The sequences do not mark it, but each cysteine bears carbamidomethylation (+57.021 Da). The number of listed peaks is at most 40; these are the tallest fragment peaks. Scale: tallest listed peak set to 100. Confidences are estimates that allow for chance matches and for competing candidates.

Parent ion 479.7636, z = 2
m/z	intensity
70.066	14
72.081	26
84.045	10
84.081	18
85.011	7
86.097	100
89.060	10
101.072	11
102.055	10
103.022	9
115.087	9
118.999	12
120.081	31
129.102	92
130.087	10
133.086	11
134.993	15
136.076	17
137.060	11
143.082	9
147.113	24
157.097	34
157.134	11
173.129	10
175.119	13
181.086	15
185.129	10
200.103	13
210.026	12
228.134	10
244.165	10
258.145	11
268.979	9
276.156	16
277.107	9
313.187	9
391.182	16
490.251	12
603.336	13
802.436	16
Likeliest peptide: [+43.0058]-IAQLVDEK - very likely, 90%
Monoisotopic mass: 957.5131 Da; Mass error: -0.5 ppm; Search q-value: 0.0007; Organism: Saccharomyces cerevisiae; Neutral mass: 957.513 Da; Order taken from the database: none
Assigned peaks:
- imm. L/I, 86.097
- a1, 129.102
- b1, 157.097
- imm. V, 72.081
- y1, 147.113
- imm. K-NH3, 84.081
- y3, 391.182
- y2, 276.156
- y7, 802.436
- y5, 603.336
- internal AQ, 200.103
- y4, 490.251
- y2-H2O, 258.145
- imm. Q, 101.072
- y1-NH3, 130.087
- imm. E, 102.055
- b2, 228.134
- imm. E-H2O, 84.045
- internal AQL, 313.187

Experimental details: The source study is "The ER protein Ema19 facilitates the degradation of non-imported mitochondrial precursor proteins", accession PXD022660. The study's record names Chlamydomonas reinhardtii and Saccharomyces cerevisiae. Conditions of this sample: material: cell lysate; medium: full medium with 2% glucose; extract: GFP-Trap co-immunoprecipitation, on-bead tryptic digest. Digestion protease: trypsin. What were the spectra measured on? Q Exactive HF. Multiply charged fragments may be listed at their singly charged m/z, since the data were charge-deconvoluted.